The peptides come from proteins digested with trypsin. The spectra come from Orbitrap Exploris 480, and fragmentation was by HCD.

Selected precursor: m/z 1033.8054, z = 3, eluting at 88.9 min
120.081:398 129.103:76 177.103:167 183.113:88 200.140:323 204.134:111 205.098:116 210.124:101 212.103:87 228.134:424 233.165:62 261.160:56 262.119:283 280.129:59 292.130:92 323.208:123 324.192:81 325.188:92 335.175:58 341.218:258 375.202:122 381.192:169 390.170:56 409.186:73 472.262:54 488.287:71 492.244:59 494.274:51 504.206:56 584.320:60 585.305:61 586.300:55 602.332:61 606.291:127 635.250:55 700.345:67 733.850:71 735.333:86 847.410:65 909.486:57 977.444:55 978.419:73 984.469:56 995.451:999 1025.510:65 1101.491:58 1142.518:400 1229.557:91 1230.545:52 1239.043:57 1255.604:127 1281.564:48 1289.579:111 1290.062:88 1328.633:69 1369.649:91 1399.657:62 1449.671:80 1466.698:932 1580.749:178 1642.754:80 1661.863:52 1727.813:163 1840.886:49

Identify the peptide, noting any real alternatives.
1) GFGFITFEDEQSVDQAVNMHFHDIMGK (99%)

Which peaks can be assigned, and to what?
[(120.081, "imm. F"), (129.103, "y1-H2O"), (177.103, "a2"), (204.134, "y2"), (205.098, "b2"), (262.119, "b3"), (335.175, "y3"), (381.192, "a4"), (409.186, "b4"), (700.345, "y6"), (847.410, "y7"), (984.469, "y8"), (1229.557, "y10"), (1230.545, "y21-NH3 2+"), (1239.043, "y21 2+"), (1289.579, "y22 2+"), (1328.633, "y11"), (1399.657, "y12"), (1642.754, "y14")]

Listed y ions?
y2, y3, y6, y7, y8, y10, y11, y12, y14, y21 and y22.